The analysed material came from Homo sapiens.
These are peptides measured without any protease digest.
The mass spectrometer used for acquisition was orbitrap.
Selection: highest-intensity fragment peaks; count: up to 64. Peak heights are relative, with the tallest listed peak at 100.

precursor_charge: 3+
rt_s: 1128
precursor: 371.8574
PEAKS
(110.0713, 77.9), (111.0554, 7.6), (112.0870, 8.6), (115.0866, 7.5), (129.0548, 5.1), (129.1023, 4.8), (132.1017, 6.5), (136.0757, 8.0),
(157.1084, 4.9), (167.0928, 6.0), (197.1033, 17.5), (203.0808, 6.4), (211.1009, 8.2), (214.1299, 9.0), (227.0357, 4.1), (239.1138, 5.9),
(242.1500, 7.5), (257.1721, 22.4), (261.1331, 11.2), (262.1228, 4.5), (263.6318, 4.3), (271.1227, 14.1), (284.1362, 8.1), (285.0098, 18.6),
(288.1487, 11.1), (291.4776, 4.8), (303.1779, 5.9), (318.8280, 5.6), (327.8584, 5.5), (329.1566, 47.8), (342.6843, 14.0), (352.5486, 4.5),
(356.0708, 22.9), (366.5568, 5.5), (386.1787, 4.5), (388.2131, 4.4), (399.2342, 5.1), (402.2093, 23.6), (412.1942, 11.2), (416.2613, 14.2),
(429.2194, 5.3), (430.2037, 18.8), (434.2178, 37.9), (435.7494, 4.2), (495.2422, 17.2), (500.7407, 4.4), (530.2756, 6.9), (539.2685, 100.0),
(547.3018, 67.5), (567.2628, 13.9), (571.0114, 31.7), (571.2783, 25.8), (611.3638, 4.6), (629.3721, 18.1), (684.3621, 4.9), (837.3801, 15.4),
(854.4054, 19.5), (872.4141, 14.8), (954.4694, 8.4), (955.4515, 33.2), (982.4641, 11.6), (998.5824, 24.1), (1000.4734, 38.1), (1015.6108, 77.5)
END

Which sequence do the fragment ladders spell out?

From precursor m/z 371.8574 and charge 3+, the neutral mass comes to 1112.550 Da.

y series (read from the C-terminus; start 19.018, water plus a proton):
y1 132.1017: +113.0839 = L/I
y3 416.2613: +284.1596 = a gap, perhaps Q + R
y4 547.3018: +131.0405 = M
y5 684.3621: +137.0603 = H
Intact peptide (MH+) less the final y ion: 429.20 = a gap (residues unknown)

b series, N-terminal end first, starting from the mass of a proton (1.007):
b2 214.1299: +213.1226 = a gap, perhaps G + R, or N + V
b3 329.1566: +115.0267 = D
b4 430.2037: +101.0471 = T
b5 567.2628: +137.0591 = H
b7 854.4054: +287.1426 = a gap, perhaps M + R, or T + W
b8 982.4641: +128.0587 = Q
From the last b ion to the whole peptide (MH+, less water): 113.08 = L/I

b 854.4054 plus y 416.2613 differs from the neutral mass plus two protons by 156.10 = R

Result: <213.1226>DTHMRQL, incomplete where a mass is shown. Any L could be I.

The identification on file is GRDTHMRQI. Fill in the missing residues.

- GR: calculated 213.123, observed 213.1226
Its calculated mass is 1112.551 Da, and the precursor gives 1112.550.

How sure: 99%
Peak annotations:
a5+	539.2685
imm. H	110.0713
y4+	547.3018
b3+	329.1566
a4+	402.2093
b7+	854.4054
b4+	430.2037
b2-NH3+	197.1033
b7-NH3+	837.3801
y3+	416.2613
y5++	342.6843
b5+	567.2628
b8+	982.4641
b4-H2O+	412.1942
b2+	214.1299
imm. R-NH3	112.0870
a8+	954.4694
b5++	284.1362
y2-H2O+	242.1500
y4-NH3+	530.2756
y1+	132.1017
y3-NH3+	399.2342
y5+	684.3621